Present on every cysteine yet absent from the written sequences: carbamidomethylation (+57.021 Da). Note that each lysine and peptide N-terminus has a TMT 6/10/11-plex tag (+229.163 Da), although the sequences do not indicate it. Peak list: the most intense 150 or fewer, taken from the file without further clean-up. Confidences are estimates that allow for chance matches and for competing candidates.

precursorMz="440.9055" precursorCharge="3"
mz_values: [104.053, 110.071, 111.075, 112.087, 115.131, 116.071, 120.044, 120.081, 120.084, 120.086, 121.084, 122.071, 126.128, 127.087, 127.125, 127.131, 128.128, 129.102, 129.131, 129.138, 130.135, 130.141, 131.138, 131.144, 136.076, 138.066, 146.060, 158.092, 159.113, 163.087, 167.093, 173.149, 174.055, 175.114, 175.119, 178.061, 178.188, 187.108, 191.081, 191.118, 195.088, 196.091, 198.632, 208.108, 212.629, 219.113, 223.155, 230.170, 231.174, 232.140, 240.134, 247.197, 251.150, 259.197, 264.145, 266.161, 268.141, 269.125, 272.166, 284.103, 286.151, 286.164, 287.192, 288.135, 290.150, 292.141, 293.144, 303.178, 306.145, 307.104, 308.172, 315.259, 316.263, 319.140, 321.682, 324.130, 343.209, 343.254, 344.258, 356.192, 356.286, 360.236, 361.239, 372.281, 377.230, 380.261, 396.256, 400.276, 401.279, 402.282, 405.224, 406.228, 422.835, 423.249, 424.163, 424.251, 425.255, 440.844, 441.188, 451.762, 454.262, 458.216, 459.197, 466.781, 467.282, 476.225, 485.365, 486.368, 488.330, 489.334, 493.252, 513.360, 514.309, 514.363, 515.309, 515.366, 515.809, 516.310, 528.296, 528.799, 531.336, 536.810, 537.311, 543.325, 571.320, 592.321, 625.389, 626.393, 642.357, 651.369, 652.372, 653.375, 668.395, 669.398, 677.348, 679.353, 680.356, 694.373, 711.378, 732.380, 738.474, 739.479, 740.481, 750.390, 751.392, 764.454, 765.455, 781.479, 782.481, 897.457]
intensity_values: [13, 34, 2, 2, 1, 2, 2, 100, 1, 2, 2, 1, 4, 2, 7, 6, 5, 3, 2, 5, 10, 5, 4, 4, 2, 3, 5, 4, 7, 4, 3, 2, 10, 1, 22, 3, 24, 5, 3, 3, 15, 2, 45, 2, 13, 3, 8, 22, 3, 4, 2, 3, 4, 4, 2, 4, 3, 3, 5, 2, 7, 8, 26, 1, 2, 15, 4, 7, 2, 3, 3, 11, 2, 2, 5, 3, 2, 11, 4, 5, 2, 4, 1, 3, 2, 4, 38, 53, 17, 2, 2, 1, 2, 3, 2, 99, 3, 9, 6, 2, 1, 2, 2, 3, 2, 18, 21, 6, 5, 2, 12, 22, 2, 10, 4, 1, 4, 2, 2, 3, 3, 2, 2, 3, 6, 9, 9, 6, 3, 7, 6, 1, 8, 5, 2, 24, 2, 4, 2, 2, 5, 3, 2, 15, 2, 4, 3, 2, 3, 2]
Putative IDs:
1. GHFASVW[Trp->Kynurenin]QR: 90%
Molecular formula: C57[13C]4H90N17[15N]O15 | Theoretical neutral mass: 1319.6938 Da | Precursor error: +0.7 ppm | Bonds covered: 8 of 8 | Measured neutral mass: 1319.695 Da
Peak identities:
imm F: 120.08
b2: 424.25
a2: 396.26
imm H: 110.07
b1: 287.19
y5: 679.35
cleaved tag: 230.17
y1: 175.12
y3-NH3: 476.23
y6: 750.39
b2++: 212.63
y3: 493.25
tag reporter: 130.14
y4: 592.32
b3++: 286.16
y2-NH3: 286.15
internal-SV-CO: 159.11
tag reporter: 127.13
y2: 303.18
tag reporter: 127.13
b3: 571.32
tag reporter: 129.14
tag reporter: 128.13
internal-SV: 187.11
b5-H2O++: 356.19
tag reporter: 130.14
b4++: 321.68
tag reporter: 131.14
tag reporter: 126.13
y1-NH3: 158.09
tag reporter: 131.14
a1: 259.20
a3: 543.33
internal-FA-CO: 191.12
b4: 642.36
b2 isotope: 425.26
cleaved tag isotope: 231.17
internal-FA: 219.11
y5 isotope: 680.36
y6-H2O: 732.38
y7: 897.46
imm H isotope: 111.08
imm R-NH3: 112.09
y6 isotope: 751.39
internal-W[Trp->Kynurenin]Q: 319.14
internal-VW[Trp->Kynurenin]: 290.15
tag reporter: 129.13
internal-FAS: 306.15
imm F isotope: 121.08
b5-H2O: 711.38
internal-FAS-H2O: 288.14

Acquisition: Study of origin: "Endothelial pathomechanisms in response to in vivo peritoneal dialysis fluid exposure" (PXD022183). Source species: Homo sapiens. Cleavage enzyme: trypsin. These are HCD spectra acquired on Q Exactive.